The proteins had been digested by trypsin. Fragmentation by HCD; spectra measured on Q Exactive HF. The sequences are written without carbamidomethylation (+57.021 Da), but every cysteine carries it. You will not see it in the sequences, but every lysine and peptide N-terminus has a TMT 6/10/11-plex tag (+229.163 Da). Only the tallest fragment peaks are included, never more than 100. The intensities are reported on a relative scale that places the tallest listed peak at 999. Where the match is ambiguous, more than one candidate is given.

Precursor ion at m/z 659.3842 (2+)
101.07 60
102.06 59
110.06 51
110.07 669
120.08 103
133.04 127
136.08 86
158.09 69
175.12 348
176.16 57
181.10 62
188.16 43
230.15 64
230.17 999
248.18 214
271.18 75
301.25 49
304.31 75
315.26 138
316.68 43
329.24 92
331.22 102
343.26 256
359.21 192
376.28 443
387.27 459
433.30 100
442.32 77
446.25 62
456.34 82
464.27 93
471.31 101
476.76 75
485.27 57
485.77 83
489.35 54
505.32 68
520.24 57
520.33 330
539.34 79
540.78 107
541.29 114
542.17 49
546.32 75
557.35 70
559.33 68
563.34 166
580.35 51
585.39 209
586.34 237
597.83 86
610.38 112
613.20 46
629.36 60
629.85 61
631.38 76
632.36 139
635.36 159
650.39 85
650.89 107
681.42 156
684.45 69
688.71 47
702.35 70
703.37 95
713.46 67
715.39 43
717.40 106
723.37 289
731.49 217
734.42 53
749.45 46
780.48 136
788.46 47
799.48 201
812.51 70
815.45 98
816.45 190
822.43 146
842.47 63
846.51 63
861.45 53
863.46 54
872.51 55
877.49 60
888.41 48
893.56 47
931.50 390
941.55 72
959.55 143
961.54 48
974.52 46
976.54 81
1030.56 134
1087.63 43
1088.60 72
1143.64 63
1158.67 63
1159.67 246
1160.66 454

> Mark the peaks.
175.12 = y1 +R | 387.27 = y3 +VL | 872.51 = y8 | 959.55 = y9 +S | 359.21 = b1 +E | 446.25 = b2 +S | 559.33 = b3 +L | 717.40 = b5 +TG | 931.50 = b7 +VD | 1030.56 = b8 +V | 1143.64 = b9 +L | 158.09 = y1-NH3 | 271.18 = y2-NH3 | 485.27 = y4-NH3 | 941.55 = y9-H2O | 331.22 = a1 | 650.39 = p-H2O^2+ | 102.06 = immonium E | 230.17 = whole tag | 650.89 = p-H2O^2+ 13C

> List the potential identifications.
  ESLTGVDVLR	0.99
Another precursor seems to contribute: TNEQIHQLVAAYK (3+, m/z 658.38): 376.28 = y1 | 539.34 = y2 | 610.38 = y3 | 681.42 = y4 | 780.48 = y5 | 815.45 = b5 | 893.56 = y6